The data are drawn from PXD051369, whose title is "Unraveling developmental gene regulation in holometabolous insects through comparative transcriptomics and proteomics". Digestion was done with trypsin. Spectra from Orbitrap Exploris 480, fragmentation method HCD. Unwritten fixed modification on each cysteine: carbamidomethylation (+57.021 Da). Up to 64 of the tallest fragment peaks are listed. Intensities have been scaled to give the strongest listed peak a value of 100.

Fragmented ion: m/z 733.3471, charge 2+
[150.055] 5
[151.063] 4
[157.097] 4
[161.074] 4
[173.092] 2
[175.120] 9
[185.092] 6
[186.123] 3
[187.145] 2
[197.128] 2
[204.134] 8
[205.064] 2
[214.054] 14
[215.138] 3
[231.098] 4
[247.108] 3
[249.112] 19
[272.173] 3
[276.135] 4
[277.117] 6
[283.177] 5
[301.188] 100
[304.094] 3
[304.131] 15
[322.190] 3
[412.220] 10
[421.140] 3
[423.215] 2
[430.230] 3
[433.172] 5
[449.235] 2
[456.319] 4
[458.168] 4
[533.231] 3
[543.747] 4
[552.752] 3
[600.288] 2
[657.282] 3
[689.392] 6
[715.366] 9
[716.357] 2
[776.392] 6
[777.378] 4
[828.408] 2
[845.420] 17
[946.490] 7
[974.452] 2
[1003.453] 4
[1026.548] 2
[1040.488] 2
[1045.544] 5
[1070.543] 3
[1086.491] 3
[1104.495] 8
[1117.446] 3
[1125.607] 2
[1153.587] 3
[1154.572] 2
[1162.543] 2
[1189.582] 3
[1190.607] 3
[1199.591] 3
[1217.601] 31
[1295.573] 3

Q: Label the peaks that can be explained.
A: 249.11: y(2)+ +TE, 845.42: y(7)+, 423.22: y(7)++, 946.49: y(8)+ +T, 1045.54: y(9)+ +V, 421.14: b(4)+, 1003.45: b(9)+, 1104.50: b(10)+ +T, 552.75: b(10)++, 1217.60: b(11)+ +I, 231.10: y(2)-H2O+, 828.41: y(7)-NH3+, 185.09: b(2)-CH4SO+, 1086.49: b(10)-H2O+, 543.75: b(10)-H2O++, 1153.59: b(11)-CH4SO+, 1199.59: b(11)-H2O+, 600.29: b(11)-H2O++, 1189.58: a(11)+

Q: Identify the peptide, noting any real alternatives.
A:
1. TM[+15.9949]GDVTRPETITE (99%)

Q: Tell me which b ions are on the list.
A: b4, b9, b10 and b11.

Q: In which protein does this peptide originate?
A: Succinyl-CoA:3-ketoacid-coenzyme A transferase (A0A8R2C940), residues 504 to 516.